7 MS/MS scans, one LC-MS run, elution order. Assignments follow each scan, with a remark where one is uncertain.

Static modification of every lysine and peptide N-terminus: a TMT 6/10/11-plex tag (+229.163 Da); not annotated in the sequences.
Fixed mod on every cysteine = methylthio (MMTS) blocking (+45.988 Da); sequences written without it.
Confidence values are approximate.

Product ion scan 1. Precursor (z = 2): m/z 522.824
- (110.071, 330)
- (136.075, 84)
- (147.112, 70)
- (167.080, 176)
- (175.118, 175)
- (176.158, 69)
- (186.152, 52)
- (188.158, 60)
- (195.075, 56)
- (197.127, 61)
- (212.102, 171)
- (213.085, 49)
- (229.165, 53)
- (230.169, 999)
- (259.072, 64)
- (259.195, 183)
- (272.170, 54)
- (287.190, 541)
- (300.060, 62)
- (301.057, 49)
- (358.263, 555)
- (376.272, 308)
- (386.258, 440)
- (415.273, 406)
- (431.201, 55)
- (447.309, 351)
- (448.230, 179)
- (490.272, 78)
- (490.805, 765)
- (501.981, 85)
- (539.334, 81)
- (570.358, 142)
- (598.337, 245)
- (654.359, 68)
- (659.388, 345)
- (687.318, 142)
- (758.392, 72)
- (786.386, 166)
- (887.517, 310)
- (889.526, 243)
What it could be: no confident match

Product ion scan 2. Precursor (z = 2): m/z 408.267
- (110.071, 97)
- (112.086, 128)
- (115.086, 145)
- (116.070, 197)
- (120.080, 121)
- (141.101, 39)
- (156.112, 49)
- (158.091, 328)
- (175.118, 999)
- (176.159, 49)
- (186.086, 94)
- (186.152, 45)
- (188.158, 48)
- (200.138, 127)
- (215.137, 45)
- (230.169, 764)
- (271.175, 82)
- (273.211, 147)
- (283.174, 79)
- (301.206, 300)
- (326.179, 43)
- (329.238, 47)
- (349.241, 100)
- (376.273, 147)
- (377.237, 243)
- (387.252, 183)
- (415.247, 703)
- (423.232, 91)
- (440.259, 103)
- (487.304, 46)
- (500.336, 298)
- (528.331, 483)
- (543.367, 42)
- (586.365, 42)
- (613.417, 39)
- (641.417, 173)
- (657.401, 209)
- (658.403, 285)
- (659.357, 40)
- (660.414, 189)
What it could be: no reliable match

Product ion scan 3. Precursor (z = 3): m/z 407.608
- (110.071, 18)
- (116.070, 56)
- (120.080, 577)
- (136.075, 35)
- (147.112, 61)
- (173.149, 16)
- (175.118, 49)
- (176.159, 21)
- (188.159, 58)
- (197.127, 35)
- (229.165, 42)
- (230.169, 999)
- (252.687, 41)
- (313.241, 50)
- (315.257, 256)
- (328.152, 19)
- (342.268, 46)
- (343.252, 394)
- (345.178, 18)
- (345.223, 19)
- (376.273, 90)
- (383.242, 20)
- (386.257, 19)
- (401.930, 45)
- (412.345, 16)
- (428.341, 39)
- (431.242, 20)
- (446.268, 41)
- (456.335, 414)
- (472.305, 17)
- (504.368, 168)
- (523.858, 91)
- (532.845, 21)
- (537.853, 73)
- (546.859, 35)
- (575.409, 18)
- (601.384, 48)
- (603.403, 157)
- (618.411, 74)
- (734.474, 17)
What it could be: unidentified

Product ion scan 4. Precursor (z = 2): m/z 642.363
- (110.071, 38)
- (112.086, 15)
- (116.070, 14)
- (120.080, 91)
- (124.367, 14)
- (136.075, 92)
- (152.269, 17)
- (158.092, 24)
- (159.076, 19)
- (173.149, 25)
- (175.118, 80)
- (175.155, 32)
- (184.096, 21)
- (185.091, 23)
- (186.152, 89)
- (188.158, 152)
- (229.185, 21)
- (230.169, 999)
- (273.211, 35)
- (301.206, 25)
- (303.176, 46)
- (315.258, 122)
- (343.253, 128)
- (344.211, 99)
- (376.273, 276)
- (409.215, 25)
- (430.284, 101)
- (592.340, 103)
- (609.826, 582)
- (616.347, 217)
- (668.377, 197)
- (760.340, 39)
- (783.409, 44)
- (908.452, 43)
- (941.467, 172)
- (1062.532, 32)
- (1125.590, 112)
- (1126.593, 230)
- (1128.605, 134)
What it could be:
1. LSADYEK (65%)
Annotation: imm. Y (136.08), intact tag (230.17), a1 (315.26), b1 (343.25), y1 (376.27), b2 (430.28), b4 (616.35), y3 (668.38), y4 (783.41), b6 (908.45), y6 (941.47)

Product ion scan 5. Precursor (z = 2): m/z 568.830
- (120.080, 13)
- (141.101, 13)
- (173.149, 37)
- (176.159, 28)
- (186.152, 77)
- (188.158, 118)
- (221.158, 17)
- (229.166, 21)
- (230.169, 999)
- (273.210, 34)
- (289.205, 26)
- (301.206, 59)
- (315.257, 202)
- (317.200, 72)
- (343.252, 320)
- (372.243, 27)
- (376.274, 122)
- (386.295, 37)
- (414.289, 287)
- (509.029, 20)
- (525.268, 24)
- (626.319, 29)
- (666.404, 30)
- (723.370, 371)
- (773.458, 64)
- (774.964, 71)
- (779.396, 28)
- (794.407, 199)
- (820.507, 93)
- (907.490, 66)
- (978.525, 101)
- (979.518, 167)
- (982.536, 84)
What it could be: unassigned

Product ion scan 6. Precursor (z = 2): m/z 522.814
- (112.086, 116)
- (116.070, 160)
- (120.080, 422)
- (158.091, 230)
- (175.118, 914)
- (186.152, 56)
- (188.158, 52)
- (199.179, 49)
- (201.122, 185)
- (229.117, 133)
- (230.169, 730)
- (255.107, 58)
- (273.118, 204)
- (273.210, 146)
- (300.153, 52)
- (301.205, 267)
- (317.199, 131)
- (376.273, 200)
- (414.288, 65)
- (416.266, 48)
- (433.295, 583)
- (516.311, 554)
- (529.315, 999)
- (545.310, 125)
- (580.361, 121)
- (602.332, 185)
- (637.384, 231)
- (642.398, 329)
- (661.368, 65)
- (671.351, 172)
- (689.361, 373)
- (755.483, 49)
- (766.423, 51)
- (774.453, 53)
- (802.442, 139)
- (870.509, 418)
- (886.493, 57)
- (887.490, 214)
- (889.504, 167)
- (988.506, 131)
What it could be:
1. ALDLLDR (80%)
Annotation: imm. R-NH3 (112.09), y1-NH3 (158.09), y1 (175.12), int. LD-CO (201.12), int. LD (229.12), intact tag (230.17), y2-NH3 (273.12), a1 (273.21), b1 (301.21), b2 (414.29), y4 (516.31), b3 (529.32), b4 (642.40), b5 (755.48), b6 (870.51)

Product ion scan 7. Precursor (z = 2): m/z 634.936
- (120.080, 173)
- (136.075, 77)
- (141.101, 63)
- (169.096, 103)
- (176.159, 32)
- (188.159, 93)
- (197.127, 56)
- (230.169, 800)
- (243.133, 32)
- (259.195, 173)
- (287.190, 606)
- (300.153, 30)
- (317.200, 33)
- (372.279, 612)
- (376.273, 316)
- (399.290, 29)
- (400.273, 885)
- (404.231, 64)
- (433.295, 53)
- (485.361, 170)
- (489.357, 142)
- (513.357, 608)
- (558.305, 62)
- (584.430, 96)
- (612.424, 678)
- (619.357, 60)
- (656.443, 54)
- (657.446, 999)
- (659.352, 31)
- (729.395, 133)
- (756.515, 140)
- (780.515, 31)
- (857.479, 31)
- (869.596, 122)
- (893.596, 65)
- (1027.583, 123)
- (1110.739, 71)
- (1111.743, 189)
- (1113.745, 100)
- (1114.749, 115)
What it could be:
1. GLLVPALK (80%)
Annotation: int. PA-CO (141.10), int. PA (169.10), int. VP (197.13), intact tag (230.17), a1 (259.20), b1 (287.19), a2 (372.28), y1 (376.27), b2 (400.27), a3 (485.36), y2 (489.36), b3 (513.36), a4 (584.43), b4 (612.42), y4 (657.45), y5 (756.52), b6 (780.52), y6 (869.60), b7 (893.60)

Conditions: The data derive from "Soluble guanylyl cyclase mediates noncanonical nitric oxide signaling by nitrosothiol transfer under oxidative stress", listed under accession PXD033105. Species listed for the study: Mus musculus and Rattus norvegicus. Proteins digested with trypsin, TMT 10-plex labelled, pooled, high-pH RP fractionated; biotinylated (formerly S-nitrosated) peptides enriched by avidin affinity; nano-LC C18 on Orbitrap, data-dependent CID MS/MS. The peptides result from digestion with trypsin. The mass spectrometer was Q Exactive HF.